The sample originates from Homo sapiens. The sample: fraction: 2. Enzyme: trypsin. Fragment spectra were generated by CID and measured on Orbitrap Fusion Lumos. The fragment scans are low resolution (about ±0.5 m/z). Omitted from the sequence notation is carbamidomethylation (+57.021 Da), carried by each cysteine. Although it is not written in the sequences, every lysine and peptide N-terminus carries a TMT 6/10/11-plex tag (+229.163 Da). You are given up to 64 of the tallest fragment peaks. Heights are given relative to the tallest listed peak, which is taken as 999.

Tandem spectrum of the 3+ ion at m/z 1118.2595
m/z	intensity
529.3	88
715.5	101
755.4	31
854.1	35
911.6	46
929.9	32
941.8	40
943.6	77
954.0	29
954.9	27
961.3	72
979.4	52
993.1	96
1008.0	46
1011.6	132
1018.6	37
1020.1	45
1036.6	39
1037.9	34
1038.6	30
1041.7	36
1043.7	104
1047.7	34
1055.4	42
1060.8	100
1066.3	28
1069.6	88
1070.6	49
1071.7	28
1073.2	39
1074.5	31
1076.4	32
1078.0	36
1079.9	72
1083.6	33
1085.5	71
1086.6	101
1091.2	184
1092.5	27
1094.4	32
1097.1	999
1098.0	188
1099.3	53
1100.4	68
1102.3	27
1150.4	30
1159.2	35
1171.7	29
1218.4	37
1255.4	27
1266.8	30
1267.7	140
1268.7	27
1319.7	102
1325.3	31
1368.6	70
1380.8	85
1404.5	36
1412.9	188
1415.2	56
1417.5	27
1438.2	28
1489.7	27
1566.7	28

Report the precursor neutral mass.
Neutral mass = 3 × (m/z − 1.00728) = 3351.757 Da.

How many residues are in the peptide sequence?
A total of 23 residues.

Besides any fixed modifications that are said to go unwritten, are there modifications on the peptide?
Yes, the following: oxidation on M13.

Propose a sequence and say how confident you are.
- DALPEYSTFDVNM[Oxidation]KPVVQEPNQK (0.99)

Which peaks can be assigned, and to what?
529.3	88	b3
715.5	101	y4
755.4	31	b5
854.1	35	unassigned
911.6	46	unassigned
929.9	32	unassigned
941.8	40	unassigned
943.6	77	y12²⁺
954.0	29	unassigned
954.9	27	unassigned
961.3	72	unassigned
979.4	52	unassigned
993.1	96	y13²⁺
1008.0	46	unassigned
1011.6	132	unassigned
1018.6	37	unassigned
1020.1	45	unassigned
1036.6	39	unassigned
1037.9	34	unassigned
1038.6	30	unassigned
1041.7	36	unassigned
1043.7	104	b14²⁺
1047.7	34	unassigned
1055.4	42	unassigned
1060.8	100	unassigned
1066.3	28	unassigned
1069.6	88	unassigned
1070.6	49	unassigned
1071.7	28	unassigned
1073.2	39	unassigned
1074.5	31	unassigned
1076.4	32	unassigned
1078.0	36	unassigned
1079.9	72	unassigned
1083.6	33	unassigned
1085.5	71	unassigned
1086.6	101	unassigned
1091.2	184	unassigned
1092.5	27	unassigned
1094.4	32	unassigned
1097.1	999	unassigned
1098.0	188	unassigned
1099.3	53	unassigned
1100.4	68	unassigned
1102.3	27	unassigned
1150.4	30	unassigned
1159.2	35	unassigned
1171.7	29	unassigned
1218.4	37	unassigned
1255.4	27	unassigned
1266.8	30	unassigned
1267.7	140	y9
1268.7	27	y9 iso1
1319.7	102	b19²⁺
1325.3	31	unassigned
1368.6	70	b10
1380.8	85	unassigned
1404.5	36	unassigned
1412.9	188	y20²⁺
1415.2	56	unassigned
1417.5	27	unassigned
1438.2	28	unassigned
1489.7	27	unassigned
1566.7	28	unassigned

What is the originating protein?
Large ribosomal subunit protein bL19m (MRPL19, P49406), residues 192 to 214.

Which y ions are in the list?
y4, y9, y12, y13 and y20.

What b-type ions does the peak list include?
b3, b5, b10, b14 and b19.